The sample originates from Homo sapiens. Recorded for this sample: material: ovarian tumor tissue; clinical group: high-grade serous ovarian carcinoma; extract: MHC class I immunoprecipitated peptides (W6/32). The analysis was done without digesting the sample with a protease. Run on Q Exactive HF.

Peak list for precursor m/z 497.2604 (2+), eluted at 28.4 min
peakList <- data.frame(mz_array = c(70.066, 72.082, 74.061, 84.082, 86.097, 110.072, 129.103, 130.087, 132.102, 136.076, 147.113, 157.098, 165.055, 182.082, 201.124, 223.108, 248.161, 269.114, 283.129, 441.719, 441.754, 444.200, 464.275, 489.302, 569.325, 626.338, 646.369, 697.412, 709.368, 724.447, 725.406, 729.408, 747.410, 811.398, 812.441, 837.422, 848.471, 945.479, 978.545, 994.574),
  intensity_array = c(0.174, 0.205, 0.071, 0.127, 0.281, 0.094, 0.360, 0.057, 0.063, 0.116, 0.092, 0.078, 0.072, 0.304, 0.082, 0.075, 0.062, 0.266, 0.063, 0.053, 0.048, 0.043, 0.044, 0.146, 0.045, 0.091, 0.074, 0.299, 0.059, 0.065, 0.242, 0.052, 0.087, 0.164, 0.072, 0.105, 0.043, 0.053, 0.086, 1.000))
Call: GVQRQGVSY, confident, 99%
Mods: none | Formula: C42H68N14O14 | Monoisotopic mass: 992.5039 Da | Precursor error: +2.3 ppm | Cleavages seen: 5 of 8 | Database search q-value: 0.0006 | Protein: Mitotic interactor and substrate of PLK1 (MISP, Q8IVT2) | Position in protein: 60-68
Assigned peaks: y1 (182.082), y2 (269.114), y6 (709.368), y7 (837.422), b2 (157.098), b6 (626.338), b7 (725.406), b8 (812.441), a2 (129.103), a7 (697.412), imm. V (72.082), imm. Y (136.076)